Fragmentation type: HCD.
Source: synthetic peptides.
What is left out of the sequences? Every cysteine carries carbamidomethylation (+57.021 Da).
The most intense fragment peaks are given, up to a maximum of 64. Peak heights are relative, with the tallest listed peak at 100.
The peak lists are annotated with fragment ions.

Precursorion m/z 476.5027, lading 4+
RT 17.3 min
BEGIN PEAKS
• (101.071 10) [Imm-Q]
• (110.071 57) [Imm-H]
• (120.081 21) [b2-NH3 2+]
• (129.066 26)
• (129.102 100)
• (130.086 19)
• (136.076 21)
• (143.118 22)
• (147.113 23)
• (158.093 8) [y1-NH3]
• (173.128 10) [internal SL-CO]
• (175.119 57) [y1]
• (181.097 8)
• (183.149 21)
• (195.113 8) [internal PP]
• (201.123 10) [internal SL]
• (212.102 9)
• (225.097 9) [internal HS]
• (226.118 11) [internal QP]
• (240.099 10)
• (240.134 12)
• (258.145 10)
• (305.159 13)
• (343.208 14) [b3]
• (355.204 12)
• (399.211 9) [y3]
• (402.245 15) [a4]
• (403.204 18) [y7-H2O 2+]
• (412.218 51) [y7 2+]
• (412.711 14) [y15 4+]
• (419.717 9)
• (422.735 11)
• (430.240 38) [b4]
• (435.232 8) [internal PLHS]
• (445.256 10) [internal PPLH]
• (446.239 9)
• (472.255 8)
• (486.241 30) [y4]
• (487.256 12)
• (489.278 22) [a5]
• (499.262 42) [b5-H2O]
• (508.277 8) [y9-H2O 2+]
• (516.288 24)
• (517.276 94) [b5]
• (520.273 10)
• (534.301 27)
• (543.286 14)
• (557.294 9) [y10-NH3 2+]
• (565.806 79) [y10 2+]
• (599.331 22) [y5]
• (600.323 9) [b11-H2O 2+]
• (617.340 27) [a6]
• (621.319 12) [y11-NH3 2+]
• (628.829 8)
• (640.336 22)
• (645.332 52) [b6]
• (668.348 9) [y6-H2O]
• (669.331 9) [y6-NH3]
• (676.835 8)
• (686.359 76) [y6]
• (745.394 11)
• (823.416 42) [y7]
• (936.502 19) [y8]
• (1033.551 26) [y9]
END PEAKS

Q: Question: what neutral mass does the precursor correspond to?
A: Applying (m/z − 1.00728) × 4 yields 1901.982 Da.

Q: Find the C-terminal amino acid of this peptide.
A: Arginine, i.e. R.

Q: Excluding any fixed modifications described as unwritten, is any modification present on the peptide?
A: None.

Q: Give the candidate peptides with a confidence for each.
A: RVSSSQQPPLHSLSSHR - confident